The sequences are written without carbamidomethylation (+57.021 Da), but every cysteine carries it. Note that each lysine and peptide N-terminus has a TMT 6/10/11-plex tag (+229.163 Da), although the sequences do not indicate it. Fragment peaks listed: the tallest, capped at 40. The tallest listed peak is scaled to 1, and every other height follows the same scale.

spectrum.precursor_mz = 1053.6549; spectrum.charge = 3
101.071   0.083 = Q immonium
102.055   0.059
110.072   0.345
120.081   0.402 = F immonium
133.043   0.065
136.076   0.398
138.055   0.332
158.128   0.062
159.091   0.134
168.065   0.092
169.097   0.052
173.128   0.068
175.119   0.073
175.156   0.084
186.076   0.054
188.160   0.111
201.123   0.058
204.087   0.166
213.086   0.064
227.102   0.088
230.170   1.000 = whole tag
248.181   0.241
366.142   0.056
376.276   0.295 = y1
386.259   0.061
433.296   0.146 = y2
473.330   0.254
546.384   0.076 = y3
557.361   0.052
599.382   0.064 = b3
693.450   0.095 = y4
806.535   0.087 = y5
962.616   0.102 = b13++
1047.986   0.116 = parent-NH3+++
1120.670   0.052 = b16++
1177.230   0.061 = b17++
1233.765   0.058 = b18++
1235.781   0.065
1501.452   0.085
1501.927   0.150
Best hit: VNRPFLIAVVLKDTQSIIFLGK (90%)
Formula: C141[13C]12H255N32[15N]3O35 | Mass error: -4.3 ppm | Intensity explained: 45% | Bonds covered: 8 of 21 | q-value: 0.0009 | Order not fixed by the main ion series: V1-R3, P4-D13, T14-S16

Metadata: Sample source (organism): Bos taurus. Sample conditions: material: serum. The sample was digested using trypsin. Run on Q Exactive.